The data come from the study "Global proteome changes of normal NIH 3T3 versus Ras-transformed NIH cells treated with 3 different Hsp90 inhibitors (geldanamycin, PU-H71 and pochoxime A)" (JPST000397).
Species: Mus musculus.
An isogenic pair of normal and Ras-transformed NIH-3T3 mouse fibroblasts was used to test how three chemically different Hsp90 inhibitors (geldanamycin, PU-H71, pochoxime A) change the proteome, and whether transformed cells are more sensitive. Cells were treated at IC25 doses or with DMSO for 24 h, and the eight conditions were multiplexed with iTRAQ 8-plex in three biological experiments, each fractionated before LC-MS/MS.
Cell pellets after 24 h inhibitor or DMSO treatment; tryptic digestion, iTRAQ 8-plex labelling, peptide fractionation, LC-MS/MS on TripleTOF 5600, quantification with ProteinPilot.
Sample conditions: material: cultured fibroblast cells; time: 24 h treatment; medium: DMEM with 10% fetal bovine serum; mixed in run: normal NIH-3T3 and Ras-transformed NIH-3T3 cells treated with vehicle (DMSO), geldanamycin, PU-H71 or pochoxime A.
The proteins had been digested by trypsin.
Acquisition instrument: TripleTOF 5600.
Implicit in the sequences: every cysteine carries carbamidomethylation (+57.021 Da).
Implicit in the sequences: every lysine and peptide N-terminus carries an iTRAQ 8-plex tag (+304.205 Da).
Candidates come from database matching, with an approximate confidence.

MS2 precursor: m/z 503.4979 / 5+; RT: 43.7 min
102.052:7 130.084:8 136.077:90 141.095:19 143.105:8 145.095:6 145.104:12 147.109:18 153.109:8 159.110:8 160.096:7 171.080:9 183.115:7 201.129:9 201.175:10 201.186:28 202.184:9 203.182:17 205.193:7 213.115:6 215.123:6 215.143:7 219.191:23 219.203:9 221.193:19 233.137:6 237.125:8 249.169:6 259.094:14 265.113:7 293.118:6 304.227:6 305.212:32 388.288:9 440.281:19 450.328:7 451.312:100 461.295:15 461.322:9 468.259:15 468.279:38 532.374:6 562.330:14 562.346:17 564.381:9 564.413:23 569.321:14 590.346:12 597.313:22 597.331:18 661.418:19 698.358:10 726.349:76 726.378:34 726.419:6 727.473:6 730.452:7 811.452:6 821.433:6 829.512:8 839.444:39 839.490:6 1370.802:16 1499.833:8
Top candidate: YEEIVKEVSTYIK
How sure: very strong
Also possible: none found
Chemical formula: C95[13C]21H189N24[15N]3O33
Error: -1.0 ppm
Intensity explained: 51%
Backbone bonds with an ion: 9 of 12
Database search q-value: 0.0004
Organism: Mus musculus
Precursor neutral mass: 2512.453 Da
Stretches of unproven order: V5-K6, V8-T10
Fragment annotation:
451.312	y(1)
136.077	imm Y
726.349	b(3)
839.444	b(4)
468.279	b(1)
305.212	intact tag
564.413	y(2)
597.313	b(2)
440.281	a(1)
562.346	int KE
1370.802	b(6)
569.321	a(2)
698.358	a(3)
1499.833	b(7)
829.512	y(9)-NH3^2+
821.433	b(4)-H2O
727.473	y(3)
532.374	int VK